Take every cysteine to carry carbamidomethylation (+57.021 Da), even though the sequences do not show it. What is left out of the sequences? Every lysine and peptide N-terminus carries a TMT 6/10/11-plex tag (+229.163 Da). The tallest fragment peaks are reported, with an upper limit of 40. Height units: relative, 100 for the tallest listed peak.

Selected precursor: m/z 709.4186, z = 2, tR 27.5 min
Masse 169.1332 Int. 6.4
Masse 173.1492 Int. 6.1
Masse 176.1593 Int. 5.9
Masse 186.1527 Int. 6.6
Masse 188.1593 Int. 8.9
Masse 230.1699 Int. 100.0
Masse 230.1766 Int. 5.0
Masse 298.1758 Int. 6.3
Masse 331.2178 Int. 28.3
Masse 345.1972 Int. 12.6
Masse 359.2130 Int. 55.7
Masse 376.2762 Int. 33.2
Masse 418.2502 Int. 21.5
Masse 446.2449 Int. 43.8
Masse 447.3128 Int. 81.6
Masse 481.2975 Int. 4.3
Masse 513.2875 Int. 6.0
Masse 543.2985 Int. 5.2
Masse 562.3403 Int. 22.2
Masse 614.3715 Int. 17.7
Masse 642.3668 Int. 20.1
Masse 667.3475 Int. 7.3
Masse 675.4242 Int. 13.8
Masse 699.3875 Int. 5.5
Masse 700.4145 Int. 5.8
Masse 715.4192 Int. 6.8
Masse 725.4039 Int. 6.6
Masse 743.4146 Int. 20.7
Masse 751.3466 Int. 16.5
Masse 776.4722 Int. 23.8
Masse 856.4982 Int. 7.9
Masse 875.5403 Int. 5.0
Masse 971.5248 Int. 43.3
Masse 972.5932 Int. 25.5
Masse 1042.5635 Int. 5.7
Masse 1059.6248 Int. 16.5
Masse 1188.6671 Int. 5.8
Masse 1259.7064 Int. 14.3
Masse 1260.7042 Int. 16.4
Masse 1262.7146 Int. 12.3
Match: ESPVTLDAK
Certainty: 0.99
Close rivals: n/a
Molecular formula: C57[13C]8H110N12[15N]2O20
Calculated monoisotopic mass: 1416.8230 Da
Mass error: -0.2 ppm
Explained intensity: 82%
Backbone bonds with an ion: 8 of 8
Protein: TP53-binding protein 1 (Tp53bp1, F1M842)
Residues whose order the peaks leave open: none
Explained peaks: y_1 +K 376.2762, y_2 +A 447.3128, y_3 +D 562.3403, y_4 +L 675.4242, y_5 +T 776.4722, y_6 +V 875.5403, y_7 +P 972.5932, y_8 +S 1059.6248, b_1 +E 359.2130, b_2 +S 446.2449, b_3 +P 543.2985, b_4 +V 642.3668, b_5 +T 743.4146, b_6 +L 856.4982, b_7 +D 971.5248, b_8 +A 1042.5635, b_5-H2O 725.4039, a_1 331.2178, a_2 418.2502, a_4 614.3715, a_5 715.4192, p-H2O++ 700.4145, int PVT 298.1758, tag ion 230.1699

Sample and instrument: This one is from Rattus norvegicus. Sample details: material: whole brain. enzyme=trypsin. The instrument was Orbitrap Fusion, and the fragmentation method was HCD.